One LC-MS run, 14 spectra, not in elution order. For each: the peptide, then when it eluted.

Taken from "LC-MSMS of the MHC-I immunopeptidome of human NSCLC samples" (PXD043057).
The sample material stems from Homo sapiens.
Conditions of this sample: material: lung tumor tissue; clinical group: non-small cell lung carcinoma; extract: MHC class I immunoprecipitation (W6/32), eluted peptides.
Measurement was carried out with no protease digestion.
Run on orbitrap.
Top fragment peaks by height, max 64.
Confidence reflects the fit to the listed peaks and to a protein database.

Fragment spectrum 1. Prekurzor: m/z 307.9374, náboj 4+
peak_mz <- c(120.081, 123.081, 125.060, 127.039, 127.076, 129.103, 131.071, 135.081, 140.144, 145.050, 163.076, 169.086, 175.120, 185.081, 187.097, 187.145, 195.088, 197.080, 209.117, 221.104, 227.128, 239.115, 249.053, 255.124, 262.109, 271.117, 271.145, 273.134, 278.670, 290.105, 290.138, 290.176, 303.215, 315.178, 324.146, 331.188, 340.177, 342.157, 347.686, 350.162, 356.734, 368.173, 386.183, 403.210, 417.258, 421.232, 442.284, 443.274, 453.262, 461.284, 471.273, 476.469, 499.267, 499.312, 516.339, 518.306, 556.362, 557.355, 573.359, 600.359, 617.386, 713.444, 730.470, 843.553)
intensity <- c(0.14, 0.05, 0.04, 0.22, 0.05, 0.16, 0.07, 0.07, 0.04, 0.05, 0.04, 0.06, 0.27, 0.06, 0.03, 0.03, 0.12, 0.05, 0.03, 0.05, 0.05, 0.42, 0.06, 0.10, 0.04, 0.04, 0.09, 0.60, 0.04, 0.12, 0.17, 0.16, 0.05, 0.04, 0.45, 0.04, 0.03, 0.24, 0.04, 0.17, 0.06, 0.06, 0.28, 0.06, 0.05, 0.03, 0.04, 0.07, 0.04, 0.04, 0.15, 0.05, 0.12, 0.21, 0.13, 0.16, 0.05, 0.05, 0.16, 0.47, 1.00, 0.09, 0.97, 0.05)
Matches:
* HTFIITGRKR 0.99
Ion assignments:
120.08 → F immonium
175.12 → y1
221.10 → b2-18
239.12 → b2
303.22 → y2
315.18 → TGR internal
356.73 → y6-18^2
368.17 → b3-18
386.18 → b3
443.27 → TGRK internal
471.27 → a4
499.27 → b4
499.31 → y4-17
516.34 → y4
600.36 → y5-17
617.39 → y5
713.44 → y6-17
730.47 → y6
843.55 → y7
Recorded at 34.0 min

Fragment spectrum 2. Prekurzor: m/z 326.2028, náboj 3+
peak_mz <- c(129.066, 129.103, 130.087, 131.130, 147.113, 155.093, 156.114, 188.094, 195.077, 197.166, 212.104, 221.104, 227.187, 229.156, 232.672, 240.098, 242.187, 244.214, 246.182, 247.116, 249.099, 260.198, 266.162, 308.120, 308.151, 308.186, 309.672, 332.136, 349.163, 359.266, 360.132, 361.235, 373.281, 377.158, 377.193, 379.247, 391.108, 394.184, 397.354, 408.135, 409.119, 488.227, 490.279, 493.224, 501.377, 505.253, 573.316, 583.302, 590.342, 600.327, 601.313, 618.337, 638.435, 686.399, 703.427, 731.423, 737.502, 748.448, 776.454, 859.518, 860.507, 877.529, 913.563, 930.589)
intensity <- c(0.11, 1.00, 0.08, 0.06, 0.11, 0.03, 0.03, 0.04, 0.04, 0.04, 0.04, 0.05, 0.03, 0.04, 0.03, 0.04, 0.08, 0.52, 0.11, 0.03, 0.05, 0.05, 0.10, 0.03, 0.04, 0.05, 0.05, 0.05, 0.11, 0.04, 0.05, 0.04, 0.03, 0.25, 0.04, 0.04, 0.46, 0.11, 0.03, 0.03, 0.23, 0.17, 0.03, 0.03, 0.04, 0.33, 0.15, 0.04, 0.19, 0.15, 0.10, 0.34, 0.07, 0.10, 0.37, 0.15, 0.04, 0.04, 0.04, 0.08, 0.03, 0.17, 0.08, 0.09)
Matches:
* (-17.03)-QQHKLLKV 0.99
Ion assignments:
212.10 → a2
229.16 → y2-17
240.10 → b2
246.18 → y2
309.67 → b5^2
349.16 → a3
359.27 → y3
360.13 → b3-17
377.16 → b3
379.25 → HKL internal
488.23 → b4-17
505.25 → b4
590.34 → a5
600.33 → b5-18
601.31 → b5-17
618.34 → b5
703.43 → a6
731.42 → b6
737.50 → y6
859.52 → b7
Recorded at 49.5 min

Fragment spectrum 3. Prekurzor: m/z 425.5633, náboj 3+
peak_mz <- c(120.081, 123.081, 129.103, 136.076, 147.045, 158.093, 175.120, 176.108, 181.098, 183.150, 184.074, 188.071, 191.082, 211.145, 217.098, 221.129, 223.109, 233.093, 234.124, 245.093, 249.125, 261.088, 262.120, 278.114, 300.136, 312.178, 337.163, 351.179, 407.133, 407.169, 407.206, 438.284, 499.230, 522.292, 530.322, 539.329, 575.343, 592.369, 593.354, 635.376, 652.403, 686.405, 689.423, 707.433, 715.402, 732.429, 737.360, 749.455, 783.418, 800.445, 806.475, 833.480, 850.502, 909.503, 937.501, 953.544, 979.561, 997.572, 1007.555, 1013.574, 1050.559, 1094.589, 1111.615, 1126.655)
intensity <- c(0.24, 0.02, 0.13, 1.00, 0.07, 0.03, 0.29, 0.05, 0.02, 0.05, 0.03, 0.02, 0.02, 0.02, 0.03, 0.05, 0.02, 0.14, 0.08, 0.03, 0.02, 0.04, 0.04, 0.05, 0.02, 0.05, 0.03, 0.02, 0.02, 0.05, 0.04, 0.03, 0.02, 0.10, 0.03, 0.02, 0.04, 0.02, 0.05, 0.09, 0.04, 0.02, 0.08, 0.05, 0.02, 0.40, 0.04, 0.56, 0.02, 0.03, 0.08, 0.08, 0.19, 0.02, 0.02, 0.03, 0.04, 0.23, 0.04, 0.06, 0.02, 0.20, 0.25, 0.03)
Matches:
* YNFTPLARHR 0.99
Ion assignments:
120.08 → F immonium
136.08 → Y immonium
158.09 → y1-17
175.12 → y1
183.15 → PL-28 internal
211.15 → PL internal
221.13 → FT-28 internal
234.12 → NF-28 internal
249.13 → FT internal
261.09 → b2-17
262.12 → NF internal
278.11 → b2
312.18 → y2
407.17 → b3-18
438.28 → PLAR internal
522.29 → y4-17
575.34 → PLARH internal
635.38 → y5-17
652.40 → y5
732.43 → y6-17
749.46 → y6
833.48 → y7-17
850.50 → y7
979.56 → y8-18
997.57 → y8
1094.59 → y9-17
1111.62 → y9
Recorded at 58.4 min

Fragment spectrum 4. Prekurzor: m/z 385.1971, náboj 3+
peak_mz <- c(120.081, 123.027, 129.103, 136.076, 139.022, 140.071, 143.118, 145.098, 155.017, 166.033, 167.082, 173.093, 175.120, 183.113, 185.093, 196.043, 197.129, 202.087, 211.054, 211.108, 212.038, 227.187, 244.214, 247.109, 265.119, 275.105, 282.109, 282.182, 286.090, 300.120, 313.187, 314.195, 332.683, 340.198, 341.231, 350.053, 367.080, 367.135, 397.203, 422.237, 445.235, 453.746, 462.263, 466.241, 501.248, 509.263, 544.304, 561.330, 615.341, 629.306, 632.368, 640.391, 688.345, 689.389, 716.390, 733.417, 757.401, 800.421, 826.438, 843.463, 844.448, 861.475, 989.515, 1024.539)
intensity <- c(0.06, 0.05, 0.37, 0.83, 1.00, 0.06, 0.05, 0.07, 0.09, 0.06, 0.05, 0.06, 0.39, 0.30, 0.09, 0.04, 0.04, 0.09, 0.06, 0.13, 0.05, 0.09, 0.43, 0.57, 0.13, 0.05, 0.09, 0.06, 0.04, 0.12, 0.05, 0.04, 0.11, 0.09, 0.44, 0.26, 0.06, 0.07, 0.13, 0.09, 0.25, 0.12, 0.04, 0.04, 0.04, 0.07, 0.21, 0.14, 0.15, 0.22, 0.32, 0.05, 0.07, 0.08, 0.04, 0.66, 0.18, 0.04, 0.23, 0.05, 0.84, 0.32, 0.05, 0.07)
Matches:
* EYQTAVMRR 0.99
Ion assignments:
136.08 → Y immonium
145.10 → TA-28 internal
173.09 → TA internal
175.12 → y1
265.12 → a2
275.11 → b2-18
314.20 → y2-17
422.24 → y7-18^2
445.24 → y3-17
462.26 → y3
544.30 → y4-17
561.33 → y4
615.34 → y5-17
632.37 → y5
716.39 → y6-17
733.42 → y6
843.46 → y7-18
844.45 → y7-17
861.48 → y7
1024.54 → y8
Recorded at 32.0 min

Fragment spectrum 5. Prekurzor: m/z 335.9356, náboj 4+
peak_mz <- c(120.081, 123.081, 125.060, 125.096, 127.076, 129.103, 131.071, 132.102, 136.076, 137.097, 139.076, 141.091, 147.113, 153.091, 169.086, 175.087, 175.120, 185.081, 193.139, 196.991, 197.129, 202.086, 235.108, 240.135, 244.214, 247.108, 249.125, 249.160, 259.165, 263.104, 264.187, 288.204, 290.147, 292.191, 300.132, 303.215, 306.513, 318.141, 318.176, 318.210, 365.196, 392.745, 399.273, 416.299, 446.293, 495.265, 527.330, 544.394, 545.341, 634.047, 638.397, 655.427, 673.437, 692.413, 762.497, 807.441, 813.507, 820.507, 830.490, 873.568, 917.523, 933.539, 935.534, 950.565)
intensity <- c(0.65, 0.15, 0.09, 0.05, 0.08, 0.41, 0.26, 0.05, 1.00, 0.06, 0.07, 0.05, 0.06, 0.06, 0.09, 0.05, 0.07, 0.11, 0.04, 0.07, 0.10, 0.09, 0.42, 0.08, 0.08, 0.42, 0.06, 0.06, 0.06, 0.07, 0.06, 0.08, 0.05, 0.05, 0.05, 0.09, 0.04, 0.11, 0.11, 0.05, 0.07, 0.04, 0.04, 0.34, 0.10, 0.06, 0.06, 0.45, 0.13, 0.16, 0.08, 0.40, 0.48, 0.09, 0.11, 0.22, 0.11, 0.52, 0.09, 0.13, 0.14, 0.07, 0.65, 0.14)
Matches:
* EYIDFEKIRK 0.99
Ion assignments:
120.08 → F immonium
129.10 → y1-18
136.08 → Y immonium
147.11 → y1
235.11 → DF-28 internal
263.10 → DF internal
264.19 → y4-17^2
303.22 → y2
399.27 → y3-17
416.30 → y3
527.33 → EKIR internal
544.39 → y4
655.43 → y5-18
673.44 → y5
820.51 → y6
917.52 → y7-18
935.53 → y7
Recorded at 68.1 min

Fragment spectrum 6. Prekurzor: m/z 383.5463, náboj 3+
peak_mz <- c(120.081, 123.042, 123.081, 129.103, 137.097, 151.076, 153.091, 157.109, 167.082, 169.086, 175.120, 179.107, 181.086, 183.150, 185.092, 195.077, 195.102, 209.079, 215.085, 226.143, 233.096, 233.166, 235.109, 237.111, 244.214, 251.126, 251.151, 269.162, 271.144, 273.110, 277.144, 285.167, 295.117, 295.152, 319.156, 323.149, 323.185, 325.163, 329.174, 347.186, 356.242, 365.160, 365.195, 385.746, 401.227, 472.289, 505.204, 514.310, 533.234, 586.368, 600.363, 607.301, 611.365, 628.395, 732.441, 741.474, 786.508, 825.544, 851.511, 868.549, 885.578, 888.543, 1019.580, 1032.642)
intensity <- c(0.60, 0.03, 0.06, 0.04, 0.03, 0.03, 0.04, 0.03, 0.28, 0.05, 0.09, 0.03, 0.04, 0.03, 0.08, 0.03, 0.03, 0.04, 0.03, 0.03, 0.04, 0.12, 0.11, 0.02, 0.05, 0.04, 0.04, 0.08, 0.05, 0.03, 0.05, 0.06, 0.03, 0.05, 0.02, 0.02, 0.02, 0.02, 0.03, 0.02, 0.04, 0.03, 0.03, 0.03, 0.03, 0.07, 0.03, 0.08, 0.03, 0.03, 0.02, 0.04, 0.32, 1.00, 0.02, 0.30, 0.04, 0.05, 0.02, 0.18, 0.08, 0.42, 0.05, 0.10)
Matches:
* EMFLPLRSR 0.99
Ion assignments:
120.08 → F immonium
157.11 → y1-18
175.12 → y1
233.10 → a2
401.23 → y3-17
514.31 → y4-17
611.37 → y5-17
628.40 → y5
741.47 → y6
888.54 → y7
1019.58 → y8
Recorded at 84.3 min

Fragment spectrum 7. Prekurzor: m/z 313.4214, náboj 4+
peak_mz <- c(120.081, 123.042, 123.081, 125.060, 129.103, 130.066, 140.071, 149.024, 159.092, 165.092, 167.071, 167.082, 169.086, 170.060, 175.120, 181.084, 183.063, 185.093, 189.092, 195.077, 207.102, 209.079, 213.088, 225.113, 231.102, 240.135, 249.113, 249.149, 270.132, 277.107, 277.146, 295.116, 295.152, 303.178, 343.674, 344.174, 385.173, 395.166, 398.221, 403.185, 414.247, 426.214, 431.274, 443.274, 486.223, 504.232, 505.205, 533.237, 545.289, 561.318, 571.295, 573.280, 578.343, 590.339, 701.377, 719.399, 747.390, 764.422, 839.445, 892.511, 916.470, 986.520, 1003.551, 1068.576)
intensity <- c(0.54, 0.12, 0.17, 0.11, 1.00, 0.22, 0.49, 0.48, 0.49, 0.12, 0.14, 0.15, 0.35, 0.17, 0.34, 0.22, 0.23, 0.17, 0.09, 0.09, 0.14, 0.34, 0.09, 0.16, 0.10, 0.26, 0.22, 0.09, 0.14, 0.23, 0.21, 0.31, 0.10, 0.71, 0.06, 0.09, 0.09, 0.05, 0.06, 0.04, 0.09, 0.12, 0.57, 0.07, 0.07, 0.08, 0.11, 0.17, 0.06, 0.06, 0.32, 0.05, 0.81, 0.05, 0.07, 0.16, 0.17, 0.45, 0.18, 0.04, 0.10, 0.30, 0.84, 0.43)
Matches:
* ETQKWFKQR 0.99
Ion assignments:
120.08 → F immonium
159.09 → W immonium
175.12 → y1
213.09 → b2-18
303.18 → y2
414.25 → y3-17
431.27 → y3
561.32 → y8^2
578.34 → y4
747.39 → y5-17
764.42 → y5
892.51 → y6
1003.55 → y7-17
Recorded at 40.1 min

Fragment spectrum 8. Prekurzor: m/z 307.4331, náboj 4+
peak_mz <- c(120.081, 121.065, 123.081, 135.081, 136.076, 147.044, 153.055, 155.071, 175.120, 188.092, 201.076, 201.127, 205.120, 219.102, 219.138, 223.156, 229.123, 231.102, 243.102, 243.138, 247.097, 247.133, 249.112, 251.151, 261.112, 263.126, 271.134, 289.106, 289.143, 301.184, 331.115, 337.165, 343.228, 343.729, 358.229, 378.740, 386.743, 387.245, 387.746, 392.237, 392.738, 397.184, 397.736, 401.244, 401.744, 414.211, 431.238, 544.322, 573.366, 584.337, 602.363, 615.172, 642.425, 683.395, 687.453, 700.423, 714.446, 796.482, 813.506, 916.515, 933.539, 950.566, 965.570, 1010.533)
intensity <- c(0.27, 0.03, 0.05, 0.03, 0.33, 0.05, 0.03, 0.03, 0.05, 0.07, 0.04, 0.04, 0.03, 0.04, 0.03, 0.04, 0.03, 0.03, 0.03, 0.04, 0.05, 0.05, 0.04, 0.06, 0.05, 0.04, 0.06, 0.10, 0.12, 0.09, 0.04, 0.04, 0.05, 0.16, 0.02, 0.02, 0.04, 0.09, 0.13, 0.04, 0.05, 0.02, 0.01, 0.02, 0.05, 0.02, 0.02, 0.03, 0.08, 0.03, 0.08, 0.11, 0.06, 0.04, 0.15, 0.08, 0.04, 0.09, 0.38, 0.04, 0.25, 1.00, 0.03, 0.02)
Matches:
* YIHIRIQQR 0.99
Ion assignments:
136.08 → Y immonium
175.12 → y1
223.16 → IH-28 internal
251.15 → IH internal
414.21 → b3
431.24 → y3
544.32 → y4
683.40 → b5
700.42 → y5
796.48 → b6
813.51 → y6
933.54 → y7-17
950.57 → y7
Recorded at 52.7 min

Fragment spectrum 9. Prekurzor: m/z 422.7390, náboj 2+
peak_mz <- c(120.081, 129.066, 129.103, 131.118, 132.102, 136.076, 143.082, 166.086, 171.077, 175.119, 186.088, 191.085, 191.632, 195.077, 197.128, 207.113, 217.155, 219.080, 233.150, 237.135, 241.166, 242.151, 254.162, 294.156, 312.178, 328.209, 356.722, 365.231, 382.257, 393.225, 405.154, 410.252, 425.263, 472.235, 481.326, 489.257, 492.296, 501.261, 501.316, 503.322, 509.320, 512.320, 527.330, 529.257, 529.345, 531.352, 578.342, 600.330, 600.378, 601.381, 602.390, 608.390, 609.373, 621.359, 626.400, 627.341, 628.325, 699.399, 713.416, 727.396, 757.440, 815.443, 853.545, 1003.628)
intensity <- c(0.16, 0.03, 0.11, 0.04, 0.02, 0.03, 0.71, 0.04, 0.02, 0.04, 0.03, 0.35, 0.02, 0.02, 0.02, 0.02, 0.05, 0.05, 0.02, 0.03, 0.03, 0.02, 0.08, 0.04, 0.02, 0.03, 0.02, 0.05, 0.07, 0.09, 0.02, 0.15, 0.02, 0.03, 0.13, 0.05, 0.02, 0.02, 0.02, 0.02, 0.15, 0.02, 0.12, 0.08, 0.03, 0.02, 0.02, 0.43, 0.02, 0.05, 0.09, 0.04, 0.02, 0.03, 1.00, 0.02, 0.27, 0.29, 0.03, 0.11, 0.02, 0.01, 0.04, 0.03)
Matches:
* SMPRGVVV 0.99
Ion assignments:
191.09 → a2
217.16 → y2
219.08 → b2
410.25 → PRGV internal
472.24 → b4
501.26 → a5
509.32 → PRGVV internal
512.32 → y5-17
529.26 → b5
529.35 → y5
600.33 → a6
609.37 → y6-17
626.40 → y6
628.33 → b6
699.40 → a7
727.40 → b7
757.44 → y7
Recorded at 61.1 min

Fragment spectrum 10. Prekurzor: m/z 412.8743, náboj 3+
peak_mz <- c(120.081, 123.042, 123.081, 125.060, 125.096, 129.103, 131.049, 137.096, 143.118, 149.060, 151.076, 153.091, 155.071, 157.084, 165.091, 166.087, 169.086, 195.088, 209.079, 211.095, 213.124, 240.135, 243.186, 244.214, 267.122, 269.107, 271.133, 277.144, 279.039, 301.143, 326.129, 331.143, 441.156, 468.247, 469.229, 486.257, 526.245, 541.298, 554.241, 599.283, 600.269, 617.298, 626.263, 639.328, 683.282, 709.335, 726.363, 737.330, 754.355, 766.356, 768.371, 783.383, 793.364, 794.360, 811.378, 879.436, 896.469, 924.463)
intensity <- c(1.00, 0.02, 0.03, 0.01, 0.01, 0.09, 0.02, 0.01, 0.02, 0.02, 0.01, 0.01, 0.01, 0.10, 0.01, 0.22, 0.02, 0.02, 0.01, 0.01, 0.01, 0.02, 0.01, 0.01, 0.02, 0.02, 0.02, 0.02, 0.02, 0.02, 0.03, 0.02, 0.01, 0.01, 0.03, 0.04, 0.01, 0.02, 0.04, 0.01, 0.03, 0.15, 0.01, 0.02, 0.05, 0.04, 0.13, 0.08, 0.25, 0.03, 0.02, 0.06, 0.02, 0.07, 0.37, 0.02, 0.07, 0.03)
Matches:
* KELDMHGIFF 0.99
Ion assignments:
120.08 → F immonium
166.09 → y1
195.09 → HG internal
240.14 → b2-18
269.11 → MH internal
326.13 → MHG internal
441.16 → DMHG internal
468.25 → b4-18
469.23 → b4-17
486.26 → b4
599.28 → b5-18
600.27 → b5-17
617.30 → b5
726.36 → a6
737.33 → b6-17
754.36 → b6
783.38 → a7
793.36 → b7-18
811.38 → b7
896.47 → a8
924.46 → b8
Recorded at 114.4 min

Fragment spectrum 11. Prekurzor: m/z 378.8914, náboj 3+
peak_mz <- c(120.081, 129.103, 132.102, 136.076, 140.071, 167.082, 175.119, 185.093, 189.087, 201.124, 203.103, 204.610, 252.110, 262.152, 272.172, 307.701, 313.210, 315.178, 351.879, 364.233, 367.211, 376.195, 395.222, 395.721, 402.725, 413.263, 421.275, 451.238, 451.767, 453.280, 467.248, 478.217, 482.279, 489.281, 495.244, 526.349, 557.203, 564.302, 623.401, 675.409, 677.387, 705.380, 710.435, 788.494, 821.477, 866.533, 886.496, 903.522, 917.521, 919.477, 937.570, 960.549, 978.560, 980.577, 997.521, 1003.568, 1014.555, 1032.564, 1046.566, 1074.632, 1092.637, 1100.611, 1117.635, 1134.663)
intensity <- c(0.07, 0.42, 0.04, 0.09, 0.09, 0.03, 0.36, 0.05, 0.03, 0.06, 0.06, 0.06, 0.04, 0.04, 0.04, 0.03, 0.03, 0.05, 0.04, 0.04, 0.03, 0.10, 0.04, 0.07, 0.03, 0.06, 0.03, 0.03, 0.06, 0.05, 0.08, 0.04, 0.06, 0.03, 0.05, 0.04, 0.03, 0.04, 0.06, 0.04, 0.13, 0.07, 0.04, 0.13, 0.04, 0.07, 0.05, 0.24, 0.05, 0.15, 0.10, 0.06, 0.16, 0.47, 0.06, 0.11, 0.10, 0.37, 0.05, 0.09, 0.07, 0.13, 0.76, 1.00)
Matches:
* HNRSPLVRR 0.99
Ion assignments:
175.12 → y1
204.61 → b3^2
252.11 → b2
313.21 → y2-18
364.23 → y6^2
402.73 → b7^2
413.26 → y3-17
467.25 → a4
478.22 → b4-17
495.24 → b4
526.35 → y4-17
623.40 → y5-17
677.39 → a6
705.38 → b6
710.44 → y6-17
866.53 → y7-17
960.55 → b8
980.58 → y8-17
1134.66 → p
Recorded at 16.0 min

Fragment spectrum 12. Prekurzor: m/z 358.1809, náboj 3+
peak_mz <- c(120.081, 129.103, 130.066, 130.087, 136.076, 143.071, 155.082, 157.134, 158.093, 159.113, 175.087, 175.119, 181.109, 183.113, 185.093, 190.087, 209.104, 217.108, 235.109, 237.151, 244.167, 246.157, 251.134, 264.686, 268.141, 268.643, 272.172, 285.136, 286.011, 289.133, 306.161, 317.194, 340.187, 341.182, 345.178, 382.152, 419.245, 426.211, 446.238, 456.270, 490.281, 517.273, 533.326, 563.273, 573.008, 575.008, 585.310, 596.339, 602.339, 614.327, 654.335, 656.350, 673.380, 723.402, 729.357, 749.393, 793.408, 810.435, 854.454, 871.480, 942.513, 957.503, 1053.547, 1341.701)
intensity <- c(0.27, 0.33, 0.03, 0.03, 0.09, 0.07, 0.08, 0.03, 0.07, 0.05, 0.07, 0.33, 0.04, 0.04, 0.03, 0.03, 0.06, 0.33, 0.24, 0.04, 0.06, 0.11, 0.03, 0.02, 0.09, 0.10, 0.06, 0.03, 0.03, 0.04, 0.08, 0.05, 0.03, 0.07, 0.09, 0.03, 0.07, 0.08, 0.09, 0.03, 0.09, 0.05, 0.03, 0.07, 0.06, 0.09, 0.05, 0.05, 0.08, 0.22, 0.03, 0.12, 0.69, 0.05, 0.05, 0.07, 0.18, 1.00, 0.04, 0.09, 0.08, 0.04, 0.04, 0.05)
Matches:
* DFHAERAAR 0.99
Ion assignments:
120.08 → F immonium
158.09 → y1-17
175.12 → y1
181.11 → HA-28 internal
209.10 → HA internal
235.11 → a2
237.15 → y4^2
246.16 → y2
285.14 → FH internal
317.19 → y3
382.15 → b3-18
456.27 → y4-17
585.31 → y5-17
602.34 → y5
656.35 → y6-17
673.38 → y6
793.41 → y7-17
810.44 → y7
957.50 → y8
Recorded at 18.2 min

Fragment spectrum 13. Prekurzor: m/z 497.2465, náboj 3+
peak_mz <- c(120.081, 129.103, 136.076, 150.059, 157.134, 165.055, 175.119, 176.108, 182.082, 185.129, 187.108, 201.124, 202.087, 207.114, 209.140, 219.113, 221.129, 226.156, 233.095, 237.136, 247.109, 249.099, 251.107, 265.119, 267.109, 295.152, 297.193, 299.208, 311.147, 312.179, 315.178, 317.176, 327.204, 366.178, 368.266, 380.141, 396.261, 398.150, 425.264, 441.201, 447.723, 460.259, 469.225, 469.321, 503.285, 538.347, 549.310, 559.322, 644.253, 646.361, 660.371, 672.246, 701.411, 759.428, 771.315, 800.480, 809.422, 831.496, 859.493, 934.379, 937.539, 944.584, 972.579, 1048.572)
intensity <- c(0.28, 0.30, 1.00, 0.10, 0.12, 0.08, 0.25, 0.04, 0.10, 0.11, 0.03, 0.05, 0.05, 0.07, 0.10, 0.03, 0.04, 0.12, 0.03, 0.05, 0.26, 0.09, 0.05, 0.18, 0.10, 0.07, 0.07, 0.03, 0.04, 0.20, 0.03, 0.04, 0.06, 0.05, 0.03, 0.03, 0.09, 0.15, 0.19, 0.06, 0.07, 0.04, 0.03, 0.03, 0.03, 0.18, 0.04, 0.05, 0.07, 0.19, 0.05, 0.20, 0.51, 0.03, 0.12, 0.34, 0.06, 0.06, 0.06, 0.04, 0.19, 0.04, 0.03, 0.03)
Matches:
* EYMEHVYLIHR 0.99
Ion assignments:
136.08 → Y immonium
175.12 → y1
209.14 → HV-28 internal
237.14 → HV internal
249.10 → EH-18 internal
265.12 → a2
267.11 → EH internal
295.15 → y2-17
312.18 → y2
366.18 → EHV internal
380.14 → MEH-18 internal
398.15 → MEH internal
425.26 → y3
538.35 → y4
672.25 → b5-18
701.41 → y5
771.32 → b6-18
800.48 → y6
934.38 → b7-18
937.54 → y7
1048.57 → y8-18
Recorded at 69.2 min

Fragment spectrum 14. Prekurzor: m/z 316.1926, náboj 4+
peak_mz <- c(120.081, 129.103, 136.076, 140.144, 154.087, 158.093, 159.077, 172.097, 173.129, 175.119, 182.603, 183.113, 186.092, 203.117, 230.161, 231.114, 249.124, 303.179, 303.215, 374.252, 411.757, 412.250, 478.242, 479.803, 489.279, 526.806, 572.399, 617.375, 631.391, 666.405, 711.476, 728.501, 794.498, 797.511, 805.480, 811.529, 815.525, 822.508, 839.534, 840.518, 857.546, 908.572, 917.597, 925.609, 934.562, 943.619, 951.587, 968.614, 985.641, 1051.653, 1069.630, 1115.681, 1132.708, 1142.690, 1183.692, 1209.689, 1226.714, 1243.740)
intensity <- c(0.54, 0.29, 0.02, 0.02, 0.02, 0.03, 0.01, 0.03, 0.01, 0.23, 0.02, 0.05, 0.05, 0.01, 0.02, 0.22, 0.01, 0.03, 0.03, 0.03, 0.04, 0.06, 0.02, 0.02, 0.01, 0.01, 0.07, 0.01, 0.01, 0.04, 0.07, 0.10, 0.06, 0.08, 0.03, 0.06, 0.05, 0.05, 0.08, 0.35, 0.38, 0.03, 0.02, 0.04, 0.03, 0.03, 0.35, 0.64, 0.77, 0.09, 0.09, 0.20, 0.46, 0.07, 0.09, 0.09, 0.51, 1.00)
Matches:
* EFKERLRKR 0.99
Ion assignments:
120.08 → F immonium
158.09 → y1-17
175.12 → y1
230.16 → y3^2
249.12 → a2
303.22 → y2
572.40 → y4
711.48 → y5-17
728.50 → y5
839.53 → y6-18
840.52 → y6-17
857.55 → y6
968.61 → y7-17
985.64 → y7
1069.63 → b8-18
1115.68 → y8-17
1132.71 → y8
Recorded at 17.2 min